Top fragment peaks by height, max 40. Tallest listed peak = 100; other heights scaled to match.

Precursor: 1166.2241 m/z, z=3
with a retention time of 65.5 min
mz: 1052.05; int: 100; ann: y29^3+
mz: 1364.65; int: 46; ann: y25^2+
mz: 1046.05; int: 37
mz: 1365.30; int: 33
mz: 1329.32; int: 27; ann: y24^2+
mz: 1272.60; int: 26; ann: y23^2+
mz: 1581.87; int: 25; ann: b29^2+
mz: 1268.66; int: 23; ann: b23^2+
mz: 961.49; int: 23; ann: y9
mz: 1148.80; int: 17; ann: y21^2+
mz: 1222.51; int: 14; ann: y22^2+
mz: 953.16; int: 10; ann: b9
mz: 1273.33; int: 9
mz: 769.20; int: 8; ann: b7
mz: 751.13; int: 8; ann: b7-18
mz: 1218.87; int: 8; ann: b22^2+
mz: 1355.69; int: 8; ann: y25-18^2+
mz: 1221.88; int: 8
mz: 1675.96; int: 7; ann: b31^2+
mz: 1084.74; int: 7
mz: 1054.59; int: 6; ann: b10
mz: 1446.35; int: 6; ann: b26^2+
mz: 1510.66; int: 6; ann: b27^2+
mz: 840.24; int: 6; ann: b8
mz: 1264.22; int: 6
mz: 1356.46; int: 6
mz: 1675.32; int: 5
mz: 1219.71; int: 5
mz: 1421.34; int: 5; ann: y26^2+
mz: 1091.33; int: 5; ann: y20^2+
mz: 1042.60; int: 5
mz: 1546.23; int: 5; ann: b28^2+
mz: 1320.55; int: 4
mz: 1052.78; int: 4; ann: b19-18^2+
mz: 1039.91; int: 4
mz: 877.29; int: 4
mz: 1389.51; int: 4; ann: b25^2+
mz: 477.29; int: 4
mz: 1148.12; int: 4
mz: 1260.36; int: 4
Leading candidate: C(pyrocam)TVPNTIALTFDDGPHIWTENAVNQLEAAGMK, 35%

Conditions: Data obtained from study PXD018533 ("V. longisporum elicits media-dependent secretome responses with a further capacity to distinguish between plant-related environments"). The specimen is from Verticillium longisporum. Experimental condition: strain: Vl43; material: culture supernatant (exoproteome); medium: simulated xylem medium; time: 4 days in test medium after 4 days pre-culture. Digestion: trypsin. Peptides were fragmented with CID and the spectra were recorded on LTQ Orbitrap Velos. Expect fragment mass errors of up to 0.5 m/z.